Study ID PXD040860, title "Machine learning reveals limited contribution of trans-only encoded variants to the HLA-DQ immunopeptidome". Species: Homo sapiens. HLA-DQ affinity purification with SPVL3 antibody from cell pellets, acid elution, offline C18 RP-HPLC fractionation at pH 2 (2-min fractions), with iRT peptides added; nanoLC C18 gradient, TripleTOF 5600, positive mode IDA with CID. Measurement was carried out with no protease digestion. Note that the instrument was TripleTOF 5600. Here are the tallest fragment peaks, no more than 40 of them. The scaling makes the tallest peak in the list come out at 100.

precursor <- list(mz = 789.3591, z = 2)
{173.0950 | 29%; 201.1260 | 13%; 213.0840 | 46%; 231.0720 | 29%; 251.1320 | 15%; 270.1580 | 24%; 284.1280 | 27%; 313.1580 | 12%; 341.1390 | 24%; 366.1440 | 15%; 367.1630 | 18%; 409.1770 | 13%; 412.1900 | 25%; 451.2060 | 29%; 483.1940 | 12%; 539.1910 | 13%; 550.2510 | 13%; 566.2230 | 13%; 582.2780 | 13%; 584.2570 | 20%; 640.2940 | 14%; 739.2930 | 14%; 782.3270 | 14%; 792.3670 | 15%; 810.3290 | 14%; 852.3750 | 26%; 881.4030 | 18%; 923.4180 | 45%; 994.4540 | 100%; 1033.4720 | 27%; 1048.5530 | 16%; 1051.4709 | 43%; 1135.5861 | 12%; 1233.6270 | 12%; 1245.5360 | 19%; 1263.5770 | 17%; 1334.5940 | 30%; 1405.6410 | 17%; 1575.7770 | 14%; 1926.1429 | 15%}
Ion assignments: 994.4540 b11 | 213.0840 PD internal | 923.4180 b10 | 1051.4709 b12 | 1334.5940 b15 | 173.0950 y2 | 284.1280 PEG internal | 1033.4720 b12-18 | 852.3750 b9 | 412.1900 y5-18 | 584.2570 y7 | 1245.5360 b14-18 | 1405.6410 b16 | 1263.5770 b14 | 640.2940 b7
Match: IPEGDAGPDAAGPDAAGP [0.90]
Mods: none | Theoretical neutral mass: 1576.7005 Da | Precursor error: +2.0 ppm | Bonds covered: 8 of 17 | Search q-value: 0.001 | Protein: Carboxypeptidase D (CPD, O75976) | Taxon: Homo sapiens | Precursor neutral mass: 1576.704 Da